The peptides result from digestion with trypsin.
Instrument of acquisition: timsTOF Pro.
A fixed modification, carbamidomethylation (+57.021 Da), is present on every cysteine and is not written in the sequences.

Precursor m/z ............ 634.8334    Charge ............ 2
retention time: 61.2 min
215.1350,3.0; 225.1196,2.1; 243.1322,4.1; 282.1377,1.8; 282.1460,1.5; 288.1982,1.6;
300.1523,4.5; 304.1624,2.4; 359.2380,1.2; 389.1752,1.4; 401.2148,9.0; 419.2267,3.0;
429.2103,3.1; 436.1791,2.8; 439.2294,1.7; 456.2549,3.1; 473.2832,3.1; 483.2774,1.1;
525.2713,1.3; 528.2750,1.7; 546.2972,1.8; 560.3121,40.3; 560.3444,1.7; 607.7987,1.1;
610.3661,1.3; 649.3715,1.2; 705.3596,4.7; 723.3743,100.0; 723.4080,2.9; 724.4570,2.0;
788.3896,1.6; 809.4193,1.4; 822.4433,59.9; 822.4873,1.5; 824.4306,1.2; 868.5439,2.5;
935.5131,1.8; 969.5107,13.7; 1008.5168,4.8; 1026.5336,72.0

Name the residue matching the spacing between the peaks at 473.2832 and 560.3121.
The distance between the peaks is 87.0289, which fits the residue mass of serine (S), 87.0320.

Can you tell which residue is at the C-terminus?
R, that is, arginine.

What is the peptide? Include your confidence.
EIGFVYSNALR
Est. probability: 99%

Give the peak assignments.
y2 (288.1982); y3 (359.2380); y4 (473.2832); y5 (560.3121); y6 (723.3743); y7 (822.4433); y8 (969.5107); y9 (1026.5336); b2 (243.1322); b3 (300.1523); y4-NH3 (456.2549); y6-H2O (705.3596); y9-H2O (1008.5168); b2-H2O (225.1196); b3-H2O (282.1460); b4-H2O (429.2103); b5-H2O (528.2750); a2 (215.1350); int(GFV) (304.1624); int(YSNA) (436.1791)